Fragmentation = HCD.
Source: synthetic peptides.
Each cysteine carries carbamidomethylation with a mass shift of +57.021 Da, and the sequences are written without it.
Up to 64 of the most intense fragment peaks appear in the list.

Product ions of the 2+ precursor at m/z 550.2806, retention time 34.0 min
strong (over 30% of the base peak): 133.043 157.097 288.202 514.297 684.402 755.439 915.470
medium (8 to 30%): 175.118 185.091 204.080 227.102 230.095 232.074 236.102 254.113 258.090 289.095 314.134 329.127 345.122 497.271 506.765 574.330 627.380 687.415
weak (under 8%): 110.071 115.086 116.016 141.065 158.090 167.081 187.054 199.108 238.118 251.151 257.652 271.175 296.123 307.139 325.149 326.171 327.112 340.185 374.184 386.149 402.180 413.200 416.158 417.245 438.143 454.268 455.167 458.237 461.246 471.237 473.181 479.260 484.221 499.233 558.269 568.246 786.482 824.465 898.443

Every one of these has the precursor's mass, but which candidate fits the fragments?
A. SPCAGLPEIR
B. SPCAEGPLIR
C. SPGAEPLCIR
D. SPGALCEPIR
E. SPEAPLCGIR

The answer is SPCAGLPEIR, option A. Number of matched b and y ions: 14 for A, 10 for B, 6 for C, 7 for D and 7 for E.

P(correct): 0.99
Peaks accounted for: imm C(cam) (133.043) | a2 (157.097) | y1-NH3 (158.090) | b2-H2O (167.081) | y1 (175.118) | b2 (185.091) | int(PE-CO) (199.108) | int(CA-CO) (204.080) | int(PE) (227.102) | int(PC-CO) (230.095) | int(CA) (232.074) | int(PC) (258.090) | y2-NH3 (271.175) | y2 (288.202) | int(CAG) (289.095) | b3-H2O (327.112) | int(PCA) (329.127) | int(LPE) (340.185) | b3 (345.122) | int(PCAG) (386.149) | int(CAGL) (402.180) | b4 (416.158) | y3 (417.245) | b5-H2O (455.167) | y8^2 (458.237) | b5 (473.181) | y4-NH3 (497.271) | int(PCAGL) (499.233) | y9^2 (506.765) | y4 (514.297) | y5 (627.380) | y6 (684.402) | y7 (755.439) | y8-NH3 (898.443) | y8 (915.470)